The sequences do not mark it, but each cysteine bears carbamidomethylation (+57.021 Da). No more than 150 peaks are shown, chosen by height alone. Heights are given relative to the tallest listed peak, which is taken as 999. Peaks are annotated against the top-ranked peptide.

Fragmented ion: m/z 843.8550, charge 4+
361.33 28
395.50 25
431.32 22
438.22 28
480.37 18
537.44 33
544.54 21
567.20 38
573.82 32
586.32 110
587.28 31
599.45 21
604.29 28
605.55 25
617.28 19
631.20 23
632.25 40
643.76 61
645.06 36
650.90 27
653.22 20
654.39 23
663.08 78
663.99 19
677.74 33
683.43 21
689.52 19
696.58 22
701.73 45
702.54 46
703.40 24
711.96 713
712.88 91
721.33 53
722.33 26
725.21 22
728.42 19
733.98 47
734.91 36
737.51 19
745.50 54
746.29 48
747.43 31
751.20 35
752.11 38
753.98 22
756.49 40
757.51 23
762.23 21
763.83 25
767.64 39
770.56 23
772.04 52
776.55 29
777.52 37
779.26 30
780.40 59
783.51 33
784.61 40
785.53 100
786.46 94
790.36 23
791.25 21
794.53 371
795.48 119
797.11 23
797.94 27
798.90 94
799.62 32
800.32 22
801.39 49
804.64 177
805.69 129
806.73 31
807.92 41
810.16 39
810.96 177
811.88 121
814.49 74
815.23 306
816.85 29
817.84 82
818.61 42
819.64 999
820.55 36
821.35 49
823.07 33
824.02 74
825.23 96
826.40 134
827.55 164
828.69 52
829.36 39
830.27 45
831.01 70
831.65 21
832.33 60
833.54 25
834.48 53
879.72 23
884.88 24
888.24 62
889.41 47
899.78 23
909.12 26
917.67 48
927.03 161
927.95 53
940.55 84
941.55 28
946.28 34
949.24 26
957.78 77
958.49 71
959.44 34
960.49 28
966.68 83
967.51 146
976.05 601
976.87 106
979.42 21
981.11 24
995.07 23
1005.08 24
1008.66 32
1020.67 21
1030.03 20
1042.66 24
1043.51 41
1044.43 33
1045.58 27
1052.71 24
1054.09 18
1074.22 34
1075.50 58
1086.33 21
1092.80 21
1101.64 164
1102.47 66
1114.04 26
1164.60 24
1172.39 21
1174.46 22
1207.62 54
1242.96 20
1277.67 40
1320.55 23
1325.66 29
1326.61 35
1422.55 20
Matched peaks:
- 438.22: y4
- 586.32: y11++
- 632.25: b6
- 711.96: y14++
- 721.33: y7
- 722.33: y7 13C
- 790.36: y8-H3PO4
- 798.90: b16++
- 819.64: prec-H3PO4++++
- 827.55: b17++
- 927.03: b20-H3PO4++
- 940.55: b19++
- 966.68: y29+++
- 976.05: b20++
- 1075.50: b11
- 1101.64: b23++
- 1422.55: y14
Suggested sequence: SSTEARPGTSTAGT[+79.9663]PDGPEAPPGPDAS[+79.9663]PDASFGK, 75% / SSTEARPGTS[+79.9663]TAGTPDGPEAPPGPDAS[+79.9663]PDASFGK, 10%
The doubt is over which residue is modified.
Protein: Membrane-associated phosphatidylinositol transfer protein 1 (Pitpnm1, O35954) | Organism: Mus musculus | Observed mass: 3371.391 Da

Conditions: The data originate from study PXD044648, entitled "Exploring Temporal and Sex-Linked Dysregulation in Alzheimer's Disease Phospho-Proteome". This one is from Mus musculus. Experimental condition: material: hippocampus; time: 9 months of age; extract: TiO2-enriched phosphopeptides. Protein digestion was performed with trypsin. Instrument and fragmentation method: LTQ Orbitrap Elite, CID. Fragment masses are of low resolution, good to about 0.5 m/z.